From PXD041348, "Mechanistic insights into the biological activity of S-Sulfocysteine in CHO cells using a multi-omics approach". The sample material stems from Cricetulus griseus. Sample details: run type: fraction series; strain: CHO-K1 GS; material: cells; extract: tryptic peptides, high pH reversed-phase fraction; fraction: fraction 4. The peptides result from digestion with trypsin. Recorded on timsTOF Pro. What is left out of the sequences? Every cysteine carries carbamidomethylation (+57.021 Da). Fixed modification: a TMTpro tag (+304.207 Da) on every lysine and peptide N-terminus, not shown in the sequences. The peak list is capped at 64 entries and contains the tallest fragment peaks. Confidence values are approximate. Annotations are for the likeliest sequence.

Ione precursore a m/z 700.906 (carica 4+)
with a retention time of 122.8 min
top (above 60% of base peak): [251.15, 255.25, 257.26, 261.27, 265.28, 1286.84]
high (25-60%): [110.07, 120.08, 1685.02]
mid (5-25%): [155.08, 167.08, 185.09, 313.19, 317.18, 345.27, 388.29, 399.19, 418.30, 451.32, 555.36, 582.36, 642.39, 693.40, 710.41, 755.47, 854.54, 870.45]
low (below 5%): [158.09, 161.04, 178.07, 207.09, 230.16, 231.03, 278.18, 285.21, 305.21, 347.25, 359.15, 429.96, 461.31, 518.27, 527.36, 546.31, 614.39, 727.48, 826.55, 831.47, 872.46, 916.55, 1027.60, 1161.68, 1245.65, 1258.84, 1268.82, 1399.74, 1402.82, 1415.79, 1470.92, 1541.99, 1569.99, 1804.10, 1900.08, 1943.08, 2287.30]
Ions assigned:
ion	m/z
y1 +K	451.32
y2 +M	582.36
y3 +Q	710.41
y4 +C	870.45
b1 +L	418.30
b2 +H	555.36
b2²⁺	278.18
b3 +S	642.39
b4 +L	755.47
b5 +V	854.54
b6 +K	1286.84
b8 +PS	1470.92
b9 +V	1569.99
b10 +D	1685.02
b11²⁺ +F	916.55
y3-NH3	693.40
b6-H2O	1268.82
a2	527.36
a3	614.39
a4	727.48
a5	826.55
a6	1258.84
int(PSVD)	399.19
immonium H	110.07
immonium F	120.08
tag ion	305.21
Likeliest peptide: LHSLVKPSVDFVCQMK, probability 99%
Bonds covered: 14 of 15 | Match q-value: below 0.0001 | Measured neutral mass: 2799.595 Da